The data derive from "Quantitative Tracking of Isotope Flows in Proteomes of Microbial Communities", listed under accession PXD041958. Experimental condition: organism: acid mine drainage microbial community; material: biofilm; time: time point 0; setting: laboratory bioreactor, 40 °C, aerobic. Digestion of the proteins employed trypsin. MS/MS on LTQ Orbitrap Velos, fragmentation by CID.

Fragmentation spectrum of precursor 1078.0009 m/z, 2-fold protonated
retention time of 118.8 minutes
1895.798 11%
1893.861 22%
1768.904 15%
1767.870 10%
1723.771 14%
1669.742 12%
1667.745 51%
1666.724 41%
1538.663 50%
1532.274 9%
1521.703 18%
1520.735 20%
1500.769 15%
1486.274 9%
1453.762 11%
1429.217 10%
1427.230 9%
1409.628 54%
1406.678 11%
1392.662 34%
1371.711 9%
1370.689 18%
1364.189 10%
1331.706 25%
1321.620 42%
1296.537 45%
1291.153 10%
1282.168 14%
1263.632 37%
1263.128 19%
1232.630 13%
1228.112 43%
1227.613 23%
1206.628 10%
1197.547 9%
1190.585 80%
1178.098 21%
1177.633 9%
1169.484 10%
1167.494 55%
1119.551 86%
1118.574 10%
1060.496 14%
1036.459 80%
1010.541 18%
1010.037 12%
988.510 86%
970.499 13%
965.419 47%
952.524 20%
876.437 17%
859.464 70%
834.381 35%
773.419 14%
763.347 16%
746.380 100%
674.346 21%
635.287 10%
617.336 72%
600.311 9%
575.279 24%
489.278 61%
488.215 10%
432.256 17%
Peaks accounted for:
432.256 → y4
489.278 → y5 +G
617.336 → y6 +Q
746.380 → y7 +E
859.464 → y8 +L
988.510 → y9 +Q[+0.9840]
1119.551 → y10 +M
1190.585 → y11 +A
1321.620 → y12 +M
1392.662 → y13 +A
1520.735 → y14 +Q
488.215 → b5
635.287 → b6 +F
763.347 → b7 +Q
834.381 → b8 +A
965.419 → b9 +M
1036.459 → b10 +A
1167.494 → b11 +M
1296.537 → b12 +Q[+0.9840]
1409.628 → b13 +L
1538.663 → b14 +E
1666.724 → b15 +Q
1723.771 → b16 +G
1893.861 → b18 +GL
600.311 → y6-NH3
970.499 → y9-H2O
Peptide matches: {"GAMEVFQAMAMQ[+0.9840]LEQGGLSR": "99%"}
Precursor error: -1.6 ppm; Matched intensity: 65%; Measured neutral mass: 2153.987 Da; Residues the ladder does not order: G1-V5, G17-L18, S19-R20